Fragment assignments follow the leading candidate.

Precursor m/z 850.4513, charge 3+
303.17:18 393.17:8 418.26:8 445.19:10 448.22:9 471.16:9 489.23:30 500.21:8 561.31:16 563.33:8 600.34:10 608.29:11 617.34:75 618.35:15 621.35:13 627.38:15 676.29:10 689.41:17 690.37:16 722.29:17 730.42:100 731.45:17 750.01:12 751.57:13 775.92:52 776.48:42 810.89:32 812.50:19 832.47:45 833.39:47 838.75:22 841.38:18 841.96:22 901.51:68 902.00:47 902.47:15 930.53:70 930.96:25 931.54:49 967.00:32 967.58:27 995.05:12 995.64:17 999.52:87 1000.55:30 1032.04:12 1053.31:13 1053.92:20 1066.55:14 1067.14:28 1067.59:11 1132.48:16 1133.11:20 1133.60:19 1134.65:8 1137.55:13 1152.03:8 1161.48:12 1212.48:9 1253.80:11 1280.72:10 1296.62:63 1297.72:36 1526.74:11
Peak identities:
| m/z | ion |
|---|---|
| 303.17 | y2 |
| 418.26 | y3 |
| 448.22 | b5 |
| 471.16 | y4-H2O |
| 489.23 | y4 |
| 561.31 | b6 |
| 600.34 | y5-NH3 |
| 617.34 | y5 |
| 618.35 | y5 isotope |
| 627.38 | y11 2+ |
| 689.41 | b7 |
| 730.42 | y6 |
| 731.45 | y6 isotope |
| 775.92 | y14 2+ |
| 810.89 | b15 2+ |
| 901.51 | b17-H2O 2+ |
| 930.53 | y8 |
| 930.96 | y16 2+ |
| 967.00 | b18 2+ |
| 995.05 | y17 2+ |
| 999.52 | b9 |
| 1000.55 | b9 isotope |
| 1066.55 | b20 2+ |
| 1133.11 | y19 2+ |
| 1253.80 | y11 |
| 1296.62 | b12 |
| 1297.72 | b12 isotope |
Call: GGAVYLQYFPAEPLISLIQADQR (confident)
Modifications: none | Formula: C118H181N29O34 | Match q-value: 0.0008 | Order not fixed by the main ion series: G1-V4, Y8-F9, P10-E12, P13-I15, S16-L17, Q22-R23

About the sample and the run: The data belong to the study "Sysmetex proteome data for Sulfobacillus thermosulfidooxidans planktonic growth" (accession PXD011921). Sample conditions: organism: Sulfobacillus thermosulfidooxidans; strain: DSM 9293; genome: GCF_900176145.1; material: planktonic cells. Digested with trypsin. The instrument used was LTQ Orbitrap Elite. Fragment m/z values are accurate only to about 0.5.